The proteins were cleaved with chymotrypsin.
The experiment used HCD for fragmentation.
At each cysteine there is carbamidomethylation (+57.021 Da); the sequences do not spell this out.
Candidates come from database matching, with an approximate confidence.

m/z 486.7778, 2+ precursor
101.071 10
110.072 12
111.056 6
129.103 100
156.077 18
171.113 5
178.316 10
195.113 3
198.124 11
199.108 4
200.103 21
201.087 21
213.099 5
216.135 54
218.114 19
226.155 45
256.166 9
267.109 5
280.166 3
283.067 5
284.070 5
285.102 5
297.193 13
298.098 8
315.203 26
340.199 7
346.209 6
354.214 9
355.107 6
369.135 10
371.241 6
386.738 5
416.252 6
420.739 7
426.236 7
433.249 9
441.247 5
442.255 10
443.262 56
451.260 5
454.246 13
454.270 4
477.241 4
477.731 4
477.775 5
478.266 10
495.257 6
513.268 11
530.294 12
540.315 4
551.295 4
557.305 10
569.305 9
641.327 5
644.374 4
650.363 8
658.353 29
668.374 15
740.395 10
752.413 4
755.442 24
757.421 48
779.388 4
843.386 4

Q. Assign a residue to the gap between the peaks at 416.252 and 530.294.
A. The gap is 114.042, which matches asparagine (N), residue mass 114.043.

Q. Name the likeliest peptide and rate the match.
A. SKVTNPKQA 0.99

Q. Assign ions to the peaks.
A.
  101.071 immonium Q
  198.124 b2-H2O
  199.108 b2-NH3
  200.103 y2-H2O
  201.087 y2-NH3
  216.135 b2
  218.114 y2
  226.155 PK internal
  297.193 b3-H2O
  315.203 b3
  340.199 NPK internal
  346.209 y3
  354.214 PKQ internal
  416.252 b4
  426.236 y4-NH3
  433.249 b8-H2O²⁺
  441.247 TNPK internal
  442.255 b8²⁺
  443.262 y4
  477.775 parent-H2O²⁺
  478.266 parent-NH3²⁺
  513.268 b5-NH3
  530.294 b5
  557.305 y5
  641.327 y6-NH3
  658.353 y6
  740.395 y7-NH3
  755.442 b7
  757.421 y7

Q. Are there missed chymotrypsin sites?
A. No site was missed.

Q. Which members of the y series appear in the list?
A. y2, y3, y4, y5, y6 and y7.